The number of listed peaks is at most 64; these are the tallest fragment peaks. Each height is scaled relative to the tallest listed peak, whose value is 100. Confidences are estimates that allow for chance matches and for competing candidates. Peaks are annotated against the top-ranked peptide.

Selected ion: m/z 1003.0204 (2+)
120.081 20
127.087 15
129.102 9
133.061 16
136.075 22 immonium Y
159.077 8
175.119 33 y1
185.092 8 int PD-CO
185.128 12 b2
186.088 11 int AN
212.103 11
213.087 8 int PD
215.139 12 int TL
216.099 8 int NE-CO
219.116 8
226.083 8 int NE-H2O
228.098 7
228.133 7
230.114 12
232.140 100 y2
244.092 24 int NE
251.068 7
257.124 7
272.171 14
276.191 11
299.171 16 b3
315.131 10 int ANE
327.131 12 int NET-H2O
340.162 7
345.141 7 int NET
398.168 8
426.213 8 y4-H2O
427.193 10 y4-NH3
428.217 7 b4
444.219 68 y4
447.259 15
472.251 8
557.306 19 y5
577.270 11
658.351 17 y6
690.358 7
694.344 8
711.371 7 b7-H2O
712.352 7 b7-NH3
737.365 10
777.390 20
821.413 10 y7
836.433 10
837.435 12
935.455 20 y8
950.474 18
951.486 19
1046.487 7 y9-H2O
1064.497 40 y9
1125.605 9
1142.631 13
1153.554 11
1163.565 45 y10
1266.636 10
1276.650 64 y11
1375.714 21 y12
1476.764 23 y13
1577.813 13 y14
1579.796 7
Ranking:
1) LANETTVLVENYTLPDGR: high
Molecular formula: C87H141N23O31 | Calculated monoisotopic mass: 2004.0164 Da | Precursor error: +4.9 ppm | Matched intensity: 66% | Cleavages seen: 15 of 17 | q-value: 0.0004 | Source protein: Actin (PTSG_12696, F2UIC6) | Observed mass: 2004.026 Da

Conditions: Protein cleavage by trypsin.